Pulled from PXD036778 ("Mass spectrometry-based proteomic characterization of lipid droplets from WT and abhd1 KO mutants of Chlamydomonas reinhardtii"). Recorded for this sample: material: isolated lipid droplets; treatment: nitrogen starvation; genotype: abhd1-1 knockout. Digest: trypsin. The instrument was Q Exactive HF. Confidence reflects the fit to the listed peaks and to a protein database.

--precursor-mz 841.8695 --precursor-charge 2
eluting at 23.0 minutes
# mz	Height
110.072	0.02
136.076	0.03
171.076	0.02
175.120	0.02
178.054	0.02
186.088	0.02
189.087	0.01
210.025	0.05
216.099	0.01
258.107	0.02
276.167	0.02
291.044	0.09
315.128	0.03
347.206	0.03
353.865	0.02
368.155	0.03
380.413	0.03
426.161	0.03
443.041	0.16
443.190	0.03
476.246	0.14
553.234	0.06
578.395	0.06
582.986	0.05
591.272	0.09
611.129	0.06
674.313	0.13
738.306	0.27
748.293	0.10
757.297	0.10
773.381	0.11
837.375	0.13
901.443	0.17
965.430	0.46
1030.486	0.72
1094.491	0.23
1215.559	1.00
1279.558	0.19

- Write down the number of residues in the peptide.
  Peptide length = 16 residues.

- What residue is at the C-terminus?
  R (arginine).

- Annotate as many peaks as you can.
  y1+ +R (175.120) | y2+ +T (276.167) | y3+ +A (347.206) | y4+ +E (476.246) | y5+ +D (591.272) | y6+ +M(ox) (738.306) | y7+ +V (837.375) | y8+ +Q (965.430) | y9+ +E (1094.491) | y11+ +GQ (1279.558) | b2+ +ST (189.087) | y6-CH4SO+ (674.313) | y7-CH4SO+ (773.381) | y8-CH4SO+ (901.443) | y9-CH4SO+ (1030.486) | y11-CH4SO+ (1215.559) | b2-H2O+ (171.076) | b3-H2O+ (258.107) | b4-H2O+ (315.128) | b6-H2O+ (443.190) | internal GAG (186.088) | internal SGA (216.099)

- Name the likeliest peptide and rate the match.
  STSGAGQEQVM(ox)DEATR [99%]